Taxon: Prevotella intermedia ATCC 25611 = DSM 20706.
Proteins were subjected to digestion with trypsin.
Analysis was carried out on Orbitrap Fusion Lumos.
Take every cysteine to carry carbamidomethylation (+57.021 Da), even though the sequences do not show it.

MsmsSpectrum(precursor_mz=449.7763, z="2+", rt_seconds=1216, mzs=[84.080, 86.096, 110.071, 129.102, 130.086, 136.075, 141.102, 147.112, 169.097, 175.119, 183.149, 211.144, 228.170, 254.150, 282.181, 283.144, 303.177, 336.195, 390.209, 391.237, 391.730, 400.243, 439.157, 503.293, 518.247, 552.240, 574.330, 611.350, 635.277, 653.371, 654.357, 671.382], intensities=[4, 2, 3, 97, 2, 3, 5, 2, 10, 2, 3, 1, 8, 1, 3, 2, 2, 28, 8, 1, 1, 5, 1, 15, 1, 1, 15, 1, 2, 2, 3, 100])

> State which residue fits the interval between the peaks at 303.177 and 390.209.
The two peaks differ by 87.032; this matches serine (S), residue mass 87.032.

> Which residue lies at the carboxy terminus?
Arginine [R].

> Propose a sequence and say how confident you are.
1) VKPALSAGR - 99%

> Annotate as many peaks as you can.
175.119 [y1] | 303.177 [y3] | 390.209 [y4] | 503.293 [y5] | 574.330 [y6] | 671.382 [y7] | 336.195 [y7++] | 400.243 [y8++] | 228.170 [b2] | 653.371 [y7-H2O] | 654.357 [y7-NH3] | 391.237 [y8-H2O++] | 391.730 [y8-NH3++] | 211.144 [b2-NH3] | 141.102 [internal PA-CO] | 169.097 [internal PA] | 282.181 [internal PAL] | 84.080 [immonium K-NH3] | 86.096 [immonium L/I]

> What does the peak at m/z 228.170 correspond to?
What appears at m/z 228.170 is b2, namely the first 2 residues (VK), charge 1+.

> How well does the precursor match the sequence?
We calculate m/z 449.7771, so the error is -1.7 ppm.

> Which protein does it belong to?
DNA topoisomerase 1 (topA, A0A2D3L6X6), residues 176 to 184.

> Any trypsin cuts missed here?
None.